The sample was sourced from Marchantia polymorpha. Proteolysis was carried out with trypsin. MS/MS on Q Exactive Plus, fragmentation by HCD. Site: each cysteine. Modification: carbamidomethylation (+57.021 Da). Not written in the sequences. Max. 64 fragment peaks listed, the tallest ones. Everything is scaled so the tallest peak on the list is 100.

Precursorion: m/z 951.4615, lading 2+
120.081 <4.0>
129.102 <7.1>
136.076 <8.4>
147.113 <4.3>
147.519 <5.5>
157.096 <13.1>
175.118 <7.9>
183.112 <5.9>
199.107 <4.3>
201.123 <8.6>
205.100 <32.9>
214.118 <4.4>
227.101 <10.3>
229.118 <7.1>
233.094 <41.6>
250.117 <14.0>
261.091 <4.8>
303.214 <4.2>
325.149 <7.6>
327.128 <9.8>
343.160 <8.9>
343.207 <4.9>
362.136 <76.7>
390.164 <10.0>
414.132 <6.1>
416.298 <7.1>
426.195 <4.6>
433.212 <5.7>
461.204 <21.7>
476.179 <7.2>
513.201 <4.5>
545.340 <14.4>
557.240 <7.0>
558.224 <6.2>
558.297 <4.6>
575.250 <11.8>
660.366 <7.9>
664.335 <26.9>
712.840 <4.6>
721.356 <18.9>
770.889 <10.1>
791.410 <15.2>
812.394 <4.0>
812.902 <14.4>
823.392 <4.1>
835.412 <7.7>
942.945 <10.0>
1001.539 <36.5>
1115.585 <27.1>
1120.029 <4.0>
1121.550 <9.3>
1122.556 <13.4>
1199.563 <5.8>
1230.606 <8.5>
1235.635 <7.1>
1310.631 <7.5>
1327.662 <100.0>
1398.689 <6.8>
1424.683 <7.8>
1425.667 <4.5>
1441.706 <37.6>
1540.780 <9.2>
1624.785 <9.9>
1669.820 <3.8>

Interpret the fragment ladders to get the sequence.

A precursor at m/z 951.4615 with charge 2+ means a neutral mass of 1900.908 Da.

Reading from the C-terminal end, the y series starts at water plus a proton (19.018):
y1 147.113: +128.095 = K
y2 303.214: +156.101 = R
y3 416.298: +113.084 = L/I
y4 545.340: +129.042 = E
y5 660.366: +115.026 = D
y6 791.410: +131.044 = M
y8 1001.539: +210.129 = a gap consistent with L/I + P
y9 1115.585: +114.046 = N
y10 1230.606: +115.021 = D
y11 1327.662: +97.056 = P
y12 1441.706: +114.044 = N
y13 1540.780: +99.074 = V
y14 1669.820: +129.040 = E
MH+ exceeds the last y ion by 232.10, corresponding to a gap consistent with M + T

The b series is read from the N-terminus and starts from a proton (1.007):
b2 233.094: +232.087 = a gap consistent with M + T
b3 362.136: +129.042 = E
b4 461.204: +99.068 = V
b5 575.250: +114.046 = N

Partial sequence: [232.087 Da]EVNPDN[210.129 Da]MDELRK. Each L may be isoleucine.

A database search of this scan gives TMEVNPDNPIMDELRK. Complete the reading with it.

232.087: TM, 232.088 by calculation
210.129: PI, 210.137 by calculation
Total: 1900.902 Da calculated, 1900.908 Da from the precursor.

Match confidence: very high, 99%
Assignments:
y1-H2O	129.10
y1	147.11
int(EV-CO)	201.12
a2	205.10
int(VN)	214.12
int(EV)	229.12
b2	233.09
int(ME)	261.09
y2	303.21
int(EVN-H2O)	325.15
int(NPD)	327.13
int(EVN)	343.16
b3	362.14
y3	416.30
int(VNPD)	426.20
a4	433.21
b4	461.20
y4	545.34
b5-H2O	557.24
b5-NH3	558.22
y9²⁺	558.30
b5	575.25
y5	660.37
y11²⁺	664.34
y12-NH3²⁺	712.84
y12²⁺	721.36
y13²⁺	770.89
y6	791.41
y14²⁺	835.41
parent-NH3²⁺	942.95
y8	1001.54
y9	1115.59
y10	1230.61
y11-NH3	1310.63
y11	1327.66
y12-NH3	1424.68
y12	1441.71
y13	1540.78
y14	1669.82